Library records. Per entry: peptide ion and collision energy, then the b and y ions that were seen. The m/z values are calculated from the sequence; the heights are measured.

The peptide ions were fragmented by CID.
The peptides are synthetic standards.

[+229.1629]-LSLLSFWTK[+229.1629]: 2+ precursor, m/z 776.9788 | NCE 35
343.254 <27> <b1>
376.276 <31> <y1>
430.286 <40> <b2>
477.323 <43> <y2>
543.370 <62> <b3>
605.855 <1> <y8(2+)>
656.454 <75> <b4>
663.403 <70> <y3>
743.486 <68> <b5>
810.471 <66> <y4>
890.555 <38> <b6>
897.503 <100> <y5>
1010.587 <59> <y6>
1076.634 <19> <b7>
1123.671 <22> <y7>
1177.682 <14> <b8>
1210.703 <52> <y8>

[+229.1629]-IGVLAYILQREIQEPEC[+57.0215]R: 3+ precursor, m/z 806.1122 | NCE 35
335.150 <29> <y2>
343.254 <7> <b1>
400.276 <5> <b2>
466.219 <2> <y7(2+)>
499.344 <11> <b3>
530.740 <2> <y8(2+)>
561.245 <43> <y4>
608.791 <3> <y9(2+)>
612.428 <10> <b4>
672.820 <4> <y10(2+)>
678.932 <11> <b10(2+)>
683.465 <16> <b5>
690.288 <5> <y5>
729.362 <10> <y11(2+)>
743.453 <29> <b11(2+)>
785.904 <16> <y12(2+)>
799.995 <6> <b12(2+)>
818.346 <8> <y6>
846.529 <17> <b6>
864.024 <35> <b13(2+)>
867.436 <7> <y13(2+)>
902.954 <10> <y14(2+)>
928.546 <100> <b14(2+)>
931.430 <9> <y7>
959.613 <26> <b7>
977.072 <2> <b15(2+)>
1009.030 <8> <y16(2+)>
1037.541 <44> <y17(2+)>
1041.594 <58> <b16(2+)>
1060.473 <7> <y8>
1072.697 <7> <b8>
1121.609 <18> <b17(2+)>
1200.755 <6> <b9>
1457.717 <1> <y11>
1485.899 <1> <b11>
1727.042 <2> <b13>
1856.084 <2> <b14>

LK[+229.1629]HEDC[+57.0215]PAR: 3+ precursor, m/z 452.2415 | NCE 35
172.108 <2> <y3(2+)>
175.119 <33> <y1>
236.178 <1> <b2(2+)>
246.156 <11> <y2>
252.123 <3> <y4(2+)>
304.708 <66> <b3(2+)>
309.637 <8> <y5(2+)>
343.209 <19> <y3>
369.229 <72> <b4(2+)>
374.158 <9> <y6(2+)>
426.742 <62> <b5(2+)>
442.688 <100> <y7(2+)>
471.349 <72> <b2>
503.239 <42> <y4>
506.758 <14> <b6(2+)>
555.284 <28> <b7(2+)>
590.803 <36> <b8(2+)>
608.408 <9> <b3>
618.266 <43> <y5>
621.317 <6> <y8(2+)>
737.451 <2> <b4>
747.309 <34> <y6>
884.368 <1> <y7>

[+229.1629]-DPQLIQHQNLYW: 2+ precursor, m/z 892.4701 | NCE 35
345.197 <22> <b1>
368.160 <2> <y2>
531.301 <4> <b7(2+)>
570.308 <4> <b3>
595.287 <20> <y4>
652.351 <55> <b9(2+)>
683.393 <10> <b4>
708.893 <81> <b10(2+)>
720.375 <1> <y11(2+)>
723.346 <2> <y5>
790.425 <100> <b11(2+)>
796.477 <33> <b5>
860.405 <17> <y6>
924.535 <23> <b6>
988.464 <4> <y7>
1061.594 <14> <b7>
1101.548 <4> <y8>
1189.653 <8> <b8>
1214.632 <2> <y9>
1439.743 <21> <y11>

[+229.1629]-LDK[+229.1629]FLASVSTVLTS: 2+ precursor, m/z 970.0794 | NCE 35
343.254 <1> <b1>
458.281 <6> <b2>
617.384 <12> <b7(2+)>
666.918 <13> <b8(2+)>
710.434 <13> <b9(2+)>
760.958 <35> <b10(2+)>
793.430 <1> <y8>
810.492 <65> <b11(2+)>
815.539 <3> <b3>
864.467 <1> <y9>
867.034 <100> <b12(2+)>
917.558 <21> <b13(2+)>
1075.692 <5> <b5>
1146.729 <7> <b6>
1233.761 <3> <b7>
1332.829 <4> <b8>
1419.861 <3> <b9>
1481.878 <3> <y12>
1619.977 <1> <b11>

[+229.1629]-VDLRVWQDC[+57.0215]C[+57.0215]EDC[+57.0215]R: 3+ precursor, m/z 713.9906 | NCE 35
329.239 <2> <b1>
335.150 <27> <y2>
444.266 <31> <b2>
450.177 <1> <y3>
499.803 <1> <b6(2+)>
563.832 <1> <b7(2+)>
621.346 <31> <b8(2+)>
701.361 <1> <b9(2+)>
781.376 <1> <b10(2+)>
845.898 <6> <b11(2+)>
848.853 <58> <y12(2+)>
899.280 <11> <y6>
903.411 <100> <b12(2+)>
906.367 <1> <y13(2+)>
983.426 <2> <b13(2+)>
1014.307 <3> <y7>

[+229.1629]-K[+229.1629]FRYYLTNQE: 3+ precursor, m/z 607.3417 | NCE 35
276.119 <4> <y2>
390.162 <1> <y3>
445.802 <2> <b3(2+)>
491.210 <2> <y4>
527.334 <2> <b4(2+)>
543.764 <1> <y8(2+)>
587.428 <27> <b1>
665.408 <32> <b6(2+)>
715.932 <43> <b7(2+)>
772.953 <100> <b8(2+)>
836.982 <42> <b9(2+)>

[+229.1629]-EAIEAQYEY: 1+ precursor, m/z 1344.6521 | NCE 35
430.250 <15> <b2>
543.334 <25> <b3>
672.377 <54> <b4>
743.414 <42> <b5>
871.472 <89> <b6>
1034.536 <70> <b7>
1163.578 <100> <b8>

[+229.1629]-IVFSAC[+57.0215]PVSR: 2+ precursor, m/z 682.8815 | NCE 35
262.151 <2> <y2>
343.254 <49> <b1>
442.323 <40> <b2>
458.272 <13> <y4>
589.391 <25> <b3>
618.303 <11> <y5>
676.423 <3> <b4>
689.340 <8> <y6>
747.460 <19> <b5>
776.372 <36> <y7>
907.491 <48> <b6>
923.440 <69> <y8>
1004.544 <4> <b7>
1022.509 <100> <y9>
1103.612 <11> <b8>
1190.644 <8> <b9>

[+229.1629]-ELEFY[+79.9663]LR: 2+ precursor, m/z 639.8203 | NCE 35
288.203 <6> <y2>
359.213 <53> <b1>
472.297 <33> <b2>
531.233 <12> <y3>
601.339 <100> <b3>
678.301 <70> <y4>
748.408 <56> <b4>
807.344 <5> <y5>
920.428 <69> <y6>
991.438 <56> <b5>
1104.522 <57> <b6>